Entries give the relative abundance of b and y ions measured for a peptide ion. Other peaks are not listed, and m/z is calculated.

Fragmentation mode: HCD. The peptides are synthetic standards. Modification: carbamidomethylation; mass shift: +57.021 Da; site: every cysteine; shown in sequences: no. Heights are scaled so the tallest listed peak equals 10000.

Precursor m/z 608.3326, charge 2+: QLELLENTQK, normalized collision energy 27
147.1128 1200 [y1+]
242.1499 2900 [b2+]
275.1714 700 [y2+]
366.6980 300 [y6++]
371.1925 2000 [b3+]
376.2191 1200 [y3+]
423.2400 700 [y7++]
484.2766 600 [b4+]
487.7613 100 [y8++]
490.2620 3201 [y4+]
544.3033 200 [y9++]
597.3607 200 [b5+]
619.3046 9399 [y5+]
732.3887 10000 [y6+]
845.4727 5698 [y7+]
974.5153 9399 [y8+]
1087.5994 900 [y9+]

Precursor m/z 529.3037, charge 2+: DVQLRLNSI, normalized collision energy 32
132.1019 1666 [y1+]
215.1026 3333 [b2+]
219.1339 2593 [y2+]
343.1612 1852 [b3+]
602.3621 3333 [y5+]
612.3464 1852 [b5+]
715.4461 5928 [y6+]
725.4304 926 [b6+]
839.4734 2593 [b7+]
843.5047 10000 [y7+]
926.5054 1296 [b8+]

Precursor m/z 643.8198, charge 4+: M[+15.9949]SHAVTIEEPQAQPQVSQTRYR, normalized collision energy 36
175.1190 1300 [y1+]
322.1471 200 [b6++]
338.1823 200 [y2+]
372.1336 900 [b3+]
443.1707 2100 [b4+]
519.2780 300 [y8++]
520.2744 1700 [y13+++]
542.2391 2700 [b5+]
567.8044 8799 [y9++]
631.8336 1700 [y10++]
643.2868 2500 [b6+]
667.3522 7002 [y11++]
731.3815 2900 [y12++]
756.3709 900 [b7+]
779.9079 10000 [y13++]
810.4217 200 [y6+]
844.4291 800 [y14++]
885.4135 1899 [b8+]
908.9504 600 [y15++]
1014.4561 1400 [b9+]
1134.6014 1000 [y9+]

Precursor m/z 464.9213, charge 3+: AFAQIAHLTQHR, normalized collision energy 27
175.1190 300 [y1+]
219.1128 1500 [b2+]
290.1499 200 [b3+]
312.1779 100 [y2+]
396.2172 600 [y6++]
431.7357 800 [y7++]
440.2365 200 [y3+]
488.2778 1400 [y8++]
541.2841 600 [y4+]
552.3071 1300 [y9++]
587.8256 10000 [y10++]
654.3682 700 [y5+]
661.3598 1400 [y11++]
791.4271 800 [y6+]
862.4642 600 [y7+]
975.5483 300 [y8+]

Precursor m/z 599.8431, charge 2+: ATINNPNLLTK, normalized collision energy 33
147.1128 1600 [y1+]
173.0921 2900 [b2+]
248.1605 3000 [y2+]
286.1761 100 [b3+]
343.2158 400 [y6++]
361.2445 2000 [y3+]
400.2191 500 [b4+]
474.3286 1300 [y4+]
514.2620 400 [b5+]
588.3715 700 [y5+]
685.4243 10000 [y6+]
799.4672 3601 [y7+]
913.5101 6001 [y8+]
1026.5942 1600 [y9+]

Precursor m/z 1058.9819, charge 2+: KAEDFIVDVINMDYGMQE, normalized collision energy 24
276.1190 10000 [y2+]
329.1819 635 [b3+]
407.1595 2698 [y3+]
444.2089 1111 [b4+]
464.1810 3650 [y4+]
591.2773 1746 [b5+]
622.8297 317 [b11++]
627.2443 4761 [y5+]
704.3614 5874 [b6+]
742.2712 3174 [y6+]
745.8634 952 [b13++]
803.4298 9204 [b7+]
827.3951 476 [b14++]
855.9058 2063 [b15++]
873.3117 2063 [y7+]
918.4567 3491 [b8+]
921.4260 952 [b16++]
985.4553 952 [b17++]
987.3546 5713 [y8+]
1017.5251 7935 [b9+]
1100.4387 3650 [y9+]
1130.6093 8252 [b10+]
1199.5071 635 [y10+]
1244.6521 1428 [b11+]
1314.5341 793 [y11+]
1375.6926 1587 [b12+]
1413.6025 476 [y12+]
1490.7196 1111 [b13+]

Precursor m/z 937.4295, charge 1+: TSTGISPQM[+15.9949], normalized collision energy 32
166.0532 300 [y1+]
294.1118 1300 [y2+]
347.1561 300 [b4+]
391.1646 10000 [y3+]
460.2402 100 [b5+]
478.1966 3301 [y4+]
547.2722 200 [b6+]

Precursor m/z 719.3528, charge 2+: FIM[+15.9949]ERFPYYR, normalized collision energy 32
175.1190 10000 [y1+]
261.1598 2600 [b2+]
408.1952 700 [b3+]
451.2376 6099 [y6++]
515.7589 1600 [y7++]
598.2984 3799 [y4+]
645.8186 1300 [y9++]
693.3389 1400 [b5+]
745.3668 3501 [y5+]
840.4073 900 [b6+]
901.4679 700 [y6+]
1100.5233 1300 [b8+]
1263.5867 1200 [b9+]

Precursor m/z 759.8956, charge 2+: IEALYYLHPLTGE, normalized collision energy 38
148.0604 1100 [y1+]
205.0819 1000 [y2+]
243.1339 10000 [b2+]
306.1296 1200 [y3+]
314.1711 6401 [b3+]
419.2137 200 [y4+]
427.2551 300 [b4+]
516.2664 3899 [y5+]
590.3184 100 [b5+]
653.3253 1000 [y6+]
753.3818 200 [b6+]
766.4094 400 [y7+]
929.4727 600 [y8+]
1003.5247 100 [b8+]
1092.5360 800 [y9+]
1205.6201 200 [y10+]
1276.6572 300 [y11+]
1405.6998 100 [y12+]